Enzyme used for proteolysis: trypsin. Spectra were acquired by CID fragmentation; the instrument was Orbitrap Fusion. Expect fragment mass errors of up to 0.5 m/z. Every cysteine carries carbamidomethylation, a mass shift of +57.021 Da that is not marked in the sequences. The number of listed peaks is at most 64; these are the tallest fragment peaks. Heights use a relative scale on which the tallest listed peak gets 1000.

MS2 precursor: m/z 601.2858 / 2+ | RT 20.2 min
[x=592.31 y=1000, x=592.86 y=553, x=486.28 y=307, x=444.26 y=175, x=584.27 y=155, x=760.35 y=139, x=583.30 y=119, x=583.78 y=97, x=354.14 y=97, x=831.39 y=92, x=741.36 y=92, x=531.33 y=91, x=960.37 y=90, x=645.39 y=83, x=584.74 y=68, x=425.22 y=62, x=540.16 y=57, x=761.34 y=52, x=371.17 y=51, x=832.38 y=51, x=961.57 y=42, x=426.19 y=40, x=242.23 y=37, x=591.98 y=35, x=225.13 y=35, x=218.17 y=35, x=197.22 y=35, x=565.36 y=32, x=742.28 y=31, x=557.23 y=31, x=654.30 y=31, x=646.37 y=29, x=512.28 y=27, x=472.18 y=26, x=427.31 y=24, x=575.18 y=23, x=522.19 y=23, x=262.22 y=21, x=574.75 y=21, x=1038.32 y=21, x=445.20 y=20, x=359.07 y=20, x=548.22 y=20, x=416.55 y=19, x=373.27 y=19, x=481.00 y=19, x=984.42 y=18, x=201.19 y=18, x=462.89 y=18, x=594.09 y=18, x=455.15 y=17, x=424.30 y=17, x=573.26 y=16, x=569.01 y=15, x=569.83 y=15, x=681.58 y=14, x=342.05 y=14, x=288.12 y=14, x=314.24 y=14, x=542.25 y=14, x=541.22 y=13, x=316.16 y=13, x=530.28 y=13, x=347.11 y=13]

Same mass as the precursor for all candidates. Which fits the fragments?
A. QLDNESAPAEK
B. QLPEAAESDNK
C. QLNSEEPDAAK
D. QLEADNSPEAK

Option D.

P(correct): 99%
Fragment assignments:
mz,ion
218.17,y2
225.13,b2-NH3
242.23,b2
354.14,b3-NH3
371.17,b3
425.22,b4-NH3
444.26,y4
445.20,y4 isotope
531.33,y5
540.16,b5-NH3
541.22,b5-NH3 isotope
557.23,b5
592.31,precursor-H2O++
645.39,y6
646.37,y6 isotope
654.30,b6-NH3
741.36,b7-NH3
760.35,y7
761.34,y7 isotope
831.39,y8
832.38,y8 isotope
960.37,y9
961.57,y9 isotope
984.42,b9